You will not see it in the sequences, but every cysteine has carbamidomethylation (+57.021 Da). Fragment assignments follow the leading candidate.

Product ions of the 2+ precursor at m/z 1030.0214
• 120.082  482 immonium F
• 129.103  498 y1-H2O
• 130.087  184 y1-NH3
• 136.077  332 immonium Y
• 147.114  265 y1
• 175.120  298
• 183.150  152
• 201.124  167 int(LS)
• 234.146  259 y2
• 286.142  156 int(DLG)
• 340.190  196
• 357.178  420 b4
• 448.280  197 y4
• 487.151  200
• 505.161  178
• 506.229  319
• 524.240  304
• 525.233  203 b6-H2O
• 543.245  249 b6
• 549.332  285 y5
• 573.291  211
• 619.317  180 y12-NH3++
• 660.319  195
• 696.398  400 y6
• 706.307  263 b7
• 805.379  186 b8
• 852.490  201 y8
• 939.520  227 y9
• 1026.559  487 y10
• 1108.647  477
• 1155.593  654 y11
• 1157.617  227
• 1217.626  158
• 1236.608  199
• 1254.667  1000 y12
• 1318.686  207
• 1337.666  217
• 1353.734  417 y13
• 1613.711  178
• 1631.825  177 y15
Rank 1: ADLGADYVVESSGVFTTLSK
Reliability: very strong
Mods: none
Molecular formula: C91H143N21O33
Calculated mass: 2058.0157 Da
Precursor error: +6.1 ppm
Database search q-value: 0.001

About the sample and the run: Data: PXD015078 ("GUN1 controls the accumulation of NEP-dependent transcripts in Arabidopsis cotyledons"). The sample derives from Arabidopsis thaliana. Experimental condition: strain: Col-0; genotype: wild type; material: seedlings (cotyledons); treatment: lincomycin; time: 6 days after sowing; extract: soluble protein fraction. Peptides were produced with trypsin as the protease. Note that the instrument was Q Exactive.